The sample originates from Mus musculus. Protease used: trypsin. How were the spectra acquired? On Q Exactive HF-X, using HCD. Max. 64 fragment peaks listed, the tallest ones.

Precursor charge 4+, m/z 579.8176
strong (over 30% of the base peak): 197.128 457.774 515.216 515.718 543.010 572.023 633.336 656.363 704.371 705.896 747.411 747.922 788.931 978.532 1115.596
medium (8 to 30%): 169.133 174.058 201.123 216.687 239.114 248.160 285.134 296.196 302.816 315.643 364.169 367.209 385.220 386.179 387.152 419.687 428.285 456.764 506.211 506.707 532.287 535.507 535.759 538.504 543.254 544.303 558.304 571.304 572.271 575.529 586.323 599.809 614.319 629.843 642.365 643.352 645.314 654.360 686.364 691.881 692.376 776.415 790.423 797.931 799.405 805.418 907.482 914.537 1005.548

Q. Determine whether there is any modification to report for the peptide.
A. Yes, it has cyclisation to pyroglutamate on the N-terminus.

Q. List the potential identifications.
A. [-17.0265]-QITNTRPLAHPVVTTATFHTK
Posterior probability: 0.99

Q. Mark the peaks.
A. {"a2": 197.128, "y2": 248.160, "internal PVV": 296.196, "y3-H2O": 367.209, "y3": 385.220, "internal TFH": 386.179, "y4": 532.287, "b10²⁺": 558.304, "y5": 633.336, "b12²⁺": 656.363, "y6-H2O": 686.364, "y6": 704.371, "b13²⁺": 705.896, "b14-H2O²⁺": 747.411, "b15-H2O²⁺": 797.931, "y7": 805.418, "b9": 978.532, "b10": 1115.596}